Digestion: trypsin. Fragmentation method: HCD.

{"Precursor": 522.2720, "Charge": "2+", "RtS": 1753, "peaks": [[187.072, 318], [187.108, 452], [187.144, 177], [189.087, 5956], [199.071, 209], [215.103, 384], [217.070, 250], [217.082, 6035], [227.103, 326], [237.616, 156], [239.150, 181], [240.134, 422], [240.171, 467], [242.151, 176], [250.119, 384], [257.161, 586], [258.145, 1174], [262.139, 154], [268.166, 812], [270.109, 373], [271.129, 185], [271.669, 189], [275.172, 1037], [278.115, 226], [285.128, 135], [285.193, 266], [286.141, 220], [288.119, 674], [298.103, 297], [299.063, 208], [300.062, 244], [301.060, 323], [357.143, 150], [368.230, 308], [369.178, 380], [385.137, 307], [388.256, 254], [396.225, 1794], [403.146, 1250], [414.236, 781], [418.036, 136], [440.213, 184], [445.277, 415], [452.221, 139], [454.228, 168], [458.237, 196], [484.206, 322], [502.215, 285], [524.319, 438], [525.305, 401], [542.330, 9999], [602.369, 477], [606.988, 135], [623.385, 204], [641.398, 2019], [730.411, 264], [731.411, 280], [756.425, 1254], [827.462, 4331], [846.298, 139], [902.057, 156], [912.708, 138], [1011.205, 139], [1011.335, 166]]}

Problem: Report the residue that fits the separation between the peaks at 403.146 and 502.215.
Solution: The residue matching the gap of 99.069 is valine (V), residue mass 99.068.

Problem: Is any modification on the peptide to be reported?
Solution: No modifications to list.

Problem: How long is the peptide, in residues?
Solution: Its length is 10 residues.

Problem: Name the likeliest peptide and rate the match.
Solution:
  SEADVPGIQK - very high, 99%

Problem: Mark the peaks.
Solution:
mz,ion
187.072,internal-AD
187.108,internal-DV-CO
189.087,a2
199.071,b2-H2O
215.103,internal-DV
217.082,b2
242.151,internal-IQ
257.161,y2-H2O
258.145,y2-NH3
268.166,internal-PGI
270.109,b3-H2O
271.669,y5²⁺
275.172,y2
286.141,internal-ADV
288.119,b3
369.178,internal-DVPG
385.137,b4-H2O
388.256,y3
396.225,internal-PGIQ
403.146,b4
414.236,y8²⁺
445.277,y4
484.206,b5-H2O
502.215,b5
525.305,y5-NH3
542.330,y5
641.398,y6
756.425,y7
827.462,y8

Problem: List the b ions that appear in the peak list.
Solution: b2, b3, b4 and b5.

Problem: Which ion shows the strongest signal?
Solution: m/z 542.330 is labelled y5, which refers to the last 5 residues (PGIQK), charge 1+.